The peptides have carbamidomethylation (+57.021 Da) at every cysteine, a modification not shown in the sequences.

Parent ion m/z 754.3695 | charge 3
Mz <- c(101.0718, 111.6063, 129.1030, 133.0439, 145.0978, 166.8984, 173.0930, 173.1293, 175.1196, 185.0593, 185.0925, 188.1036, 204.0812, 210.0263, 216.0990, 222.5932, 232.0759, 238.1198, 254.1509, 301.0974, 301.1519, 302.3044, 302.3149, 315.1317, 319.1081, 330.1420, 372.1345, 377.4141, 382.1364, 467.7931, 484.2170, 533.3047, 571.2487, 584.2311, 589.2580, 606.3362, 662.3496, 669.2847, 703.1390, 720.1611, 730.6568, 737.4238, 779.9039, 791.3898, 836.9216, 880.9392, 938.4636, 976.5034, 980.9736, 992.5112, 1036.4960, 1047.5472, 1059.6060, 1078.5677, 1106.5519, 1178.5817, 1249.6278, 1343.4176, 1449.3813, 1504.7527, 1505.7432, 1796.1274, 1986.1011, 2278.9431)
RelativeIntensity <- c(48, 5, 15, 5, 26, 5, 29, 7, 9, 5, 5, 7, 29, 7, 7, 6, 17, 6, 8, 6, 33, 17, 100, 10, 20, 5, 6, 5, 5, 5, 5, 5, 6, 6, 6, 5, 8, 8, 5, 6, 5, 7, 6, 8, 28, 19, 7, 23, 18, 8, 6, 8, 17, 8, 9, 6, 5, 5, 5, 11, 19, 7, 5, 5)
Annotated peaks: 101.0718 = imm Q, 145.0978 = a2+, 173.0930 = b2+, 175.1196 = y1+, 301.1519 = b3+, 330.1420 = int. QSN, 484.2170 = b5-H2O+, 533.3047 = y5+, 571.2487 = b6-H2O+, 589.2580 = b6+, 662.3496 = y6+, 669.2847 = b7-NH3+, 791.3898 = y7+, 836.9216 = y17++, 976.5034 = y9+, 980.9736 = y20++, 1036.4960 = y21-NH3++, 1047.5472 = y10+, 1178.5817 = y11+, 1249.6278 = y12+, 1504.7527 = y15+, 1505.7432 = y15+ isotope
Interpretation: TAQSNSPAPASAMAGKEEGLSTR, secure
PTMs: none
Formula: C91H153N29O36S
Calculated monoisotopic mass: 2260.0754 Da
Error: +5.0 ppm
Intensity explained: 42%
Backbone bonds with an ion: 12 of 22
Protein match: Vesicle-associated membrane protein-associated protein B (VAPB, A2VDZ9)
Protein positions: 201-223
Organism: Bos taurus
Measured neutral mass: 2260.087 Da

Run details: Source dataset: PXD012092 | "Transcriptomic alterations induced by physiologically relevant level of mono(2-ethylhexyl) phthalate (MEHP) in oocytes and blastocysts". Sample source (organism): Bos taurus. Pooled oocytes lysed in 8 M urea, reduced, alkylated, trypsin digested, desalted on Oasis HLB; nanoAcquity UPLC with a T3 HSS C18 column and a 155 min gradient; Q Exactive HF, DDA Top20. Sample details: material: in vitro matured oocytes (pool of 200). Proteins were cut into peptides with trypsin.